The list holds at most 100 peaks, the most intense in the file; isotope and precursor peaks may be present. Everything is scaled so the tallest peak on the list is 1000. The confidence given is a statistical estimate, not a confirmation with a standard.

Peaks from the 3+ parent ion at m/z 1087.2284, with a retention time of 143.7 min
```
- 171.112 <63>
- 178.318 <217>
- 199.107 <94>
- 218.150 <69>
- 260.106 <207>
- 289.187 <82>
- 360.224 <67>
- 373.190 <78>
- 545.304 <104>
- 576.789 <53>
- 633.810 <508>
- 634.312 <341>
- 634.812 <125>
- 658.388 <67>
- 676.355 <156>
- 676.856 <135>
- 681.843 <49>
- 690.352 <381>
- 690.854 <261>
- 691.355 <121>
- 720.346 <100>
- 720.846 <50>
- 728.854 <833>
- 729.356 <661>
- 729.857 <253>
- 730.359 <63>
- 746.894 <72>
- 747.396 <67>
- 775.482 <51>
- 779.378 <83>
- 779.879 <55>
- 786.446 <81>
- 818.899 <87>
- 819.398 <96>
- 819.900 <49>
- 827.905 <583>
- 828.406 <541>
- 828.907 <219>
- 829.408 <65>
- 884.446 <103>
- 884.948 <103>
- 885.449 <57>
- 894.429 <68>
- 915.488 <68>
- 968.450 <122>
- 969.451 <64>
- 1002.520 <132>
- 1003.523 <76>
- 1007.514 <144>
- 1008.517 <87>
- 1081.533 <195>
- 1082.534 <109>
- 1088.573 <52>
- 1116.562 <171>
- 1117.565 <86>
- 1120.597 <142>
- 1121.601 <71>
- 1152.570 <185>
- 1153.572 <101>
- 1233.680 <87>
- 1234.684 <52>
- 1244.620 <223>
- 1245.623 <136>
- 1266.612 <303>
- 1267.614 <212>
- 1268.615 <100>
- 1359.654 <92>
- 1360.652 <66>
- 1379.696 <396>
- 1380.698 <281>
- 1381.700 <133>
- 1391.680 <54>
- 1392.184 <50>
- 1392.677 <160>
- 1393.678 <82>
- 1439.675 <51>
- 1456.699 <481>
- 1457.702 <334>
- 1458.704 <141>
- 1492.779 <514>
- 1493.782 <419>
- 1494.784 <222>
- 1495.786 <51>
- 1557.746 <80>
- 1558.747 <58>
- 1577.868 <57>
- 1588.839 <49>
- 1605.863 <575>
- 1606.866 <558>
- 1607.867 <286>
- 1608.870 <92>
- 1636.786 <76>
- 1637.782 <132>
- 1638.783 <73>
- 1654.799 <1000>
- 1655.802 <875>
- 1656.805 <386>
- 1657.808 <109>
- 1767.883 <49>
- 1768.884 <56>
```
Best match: MQLSEELHLANILIPTPDGANSEQLNAAAAK
How sure: confident
Runners-up: none in contention
Monoisotopic mass: 3258.6554 Da
Mass error: +2.4 ppm
Share of listed intensity explained: 91%
Bond coverage: 22 of 30
Observed mass: 3258.663 Da
Stretches of unproven order: M1-Q2, S4-H8, G19-A20, N26-A27, A30-K31
Peak labels: int. PT-CO = 171.112, int. PT = 199.107, y_2 = 218.150, b_2 = 260.106, y_3 = 289.187, y_4 = 360.224, b_3 = 373.190, y_6 = 545.304, b_10^2 = 576.789, b_11^2 = 633.810, b_11^2 13C = 634.312, b_11^2 13C2 = 634.812, y_7 = 658.388, b_12-NH3^2 = 681.843, b_12^2 = 690.352, b_12^2 13C = 690.854, b_12^2 13C2 = 691.355, y_15-NH3^2 = 720.346, y_15-NH3^2 13C = 720.846, y_15^2 = 728.854, y_15^2 13C = 729.356, y_15^2 13C2 = 729.857, y_15^2 13C3 = 730.359, b_13^2 = 746.894, b_13^2 13C = 747.396, y_16^2 = 779.378, y_16^2 13C = 779.879, y_8 = 786.446, y_17-H2O^2 = 818.899, y_17-NH3^2 = 819.398, y_17-NH3^2 13C = 819.900, y_17^2 = 827.905, y_17^2 13C = 828.406, y_17^2 13C2 = 828.907, y_17^2 13C3 = 829.408, y_18^2 = 884.446, y_18^2 13C = 884.948, y_18^2 13C2 = 885.449, y_9 = 915.488, b_8 = 968.450, b_8 13C = 969.451, y_10 = 1002.520, y_10 13C = 1003.523, b_9 = 1081.533, b_9 13C = 1082.534, y_11 = 1116.562, y_11 13C = 1117.565, b_10 = 1152.570, b_10 13C = 1153.572, y_13 = 1244.620, y_13 13C = 1245.623, b_11 = 1266.612, b_11 13C = 1267.614, b_11 13C2 = 1268.615, y_14 = 1359.654, y_14 13C = 1360.652, b_12 = 1379.696, b_12 13C = 1380.698, b_12 13C2 = 1381.700, y_15-NH3 = 1439.675, y_15 = 1456.699, y_15 13C = 1457.702, y_15 13C2 = 1458.704, b_13 = 1492.779, b_13 13C = 1493.782, b_13 13C2 = 1494.784, b_13 13C3 = 1495.786, y_16 = 1557.746, y_16 13C = 1558.747, a_14 = 1577.868, b_14-NH3 = 1588.839, b_14 = 1605.863, b_14 13C = 1606.866, b_14 13C2 = 1607.867, b_14 13C3 = 1608.870, y_17-H2O = 1636.786, y_17-NH3 = 1637.782, y_17-NH3 13C = 1638.783, y_17 = 1654.799, y_17 13C = 1655.802, y_17 13C2 = 1656.805, y_17 13C3 = 1657.808, y_18 = 1767.883, y_18 13C = 1768.884

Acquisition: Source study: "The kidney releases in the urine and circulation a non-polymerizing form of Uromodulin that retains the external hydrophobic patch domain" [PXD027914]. Recorded for this sample: organism: Homo sapiens; method: Orbitrap Fusion Lumos, trypsin digest, EThcD. Digestion enzyme: trypsin. Fragmentation mode: HCD.